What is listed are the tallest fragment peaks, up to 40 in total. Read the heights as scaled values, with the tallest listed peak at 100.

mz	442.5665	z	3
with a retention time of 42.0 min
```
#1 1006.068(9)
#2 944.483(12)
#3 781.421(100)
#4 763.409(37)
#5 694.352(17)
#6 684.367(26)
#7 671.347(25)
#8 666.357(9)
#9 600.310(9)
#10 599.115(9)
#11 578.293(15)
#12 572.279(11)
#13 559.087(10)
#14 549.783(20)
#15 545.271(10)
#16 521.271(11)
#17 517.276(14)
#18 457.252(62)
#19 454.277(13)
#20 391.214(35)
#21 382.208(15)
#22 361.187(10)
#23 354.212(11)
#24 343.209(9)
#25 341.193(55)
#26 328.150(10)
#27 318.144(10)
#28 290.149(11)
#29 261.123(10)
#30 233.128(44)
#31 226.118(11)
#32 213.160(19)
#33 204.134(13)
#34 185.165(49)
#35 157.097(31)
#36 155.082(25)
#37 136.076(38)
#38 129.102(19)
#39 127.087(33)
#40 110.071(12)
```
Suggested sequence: VGAGPYPTEIHGK
ID confidence: 99%
Modified residues: none
Elemental formula: C60H92N16O18
Mass error: +0.1 ppm
Protein match: Adenylosuccinate synthetase, chloroplastic (PURA, A8IW34)
Residues: 305-317
Taxon: Chlamydomonas reinhardtii
Order not fixed by the main ion series: V1-G2, T8-E9, G12-K13
Peak labels:
- 110.07: imm H
- 127.09: int. GP-CO
- 129.10: a2
- 136.08: imm Y
- 155.08: int. GP
- 157.10: b2
- 204.13: y2
- 226.12: int. AGP
- 233.13: int. PY-CO
- 261.12: int. PY
- 318.14: int. GPY
- 328.15: int. PTE
- 341.19: y3
- 354.21: a5
- 382.21: b5
- 391.21: y7^2
- 454.28: y4
- 517.28: a6
- 521.27: y9^2
- 545.27: b6
- 549.78: y10^2
- 578.29: int. PTEIH
- 666.36: y6-H2O
- 684.37: y6
- 763.41: y7-H2O
- 781.42: y7
- 944.48: y8

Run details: The material is from Chlamydomonas reinhardtii. Sample conditions: material: soluble secretome of mating gametes; extract: SDS-PAGE gel slice, tryptic digest. Enzyme used for proteolysis: trypsin. The mass spectrometer was Orbitrap Fusion.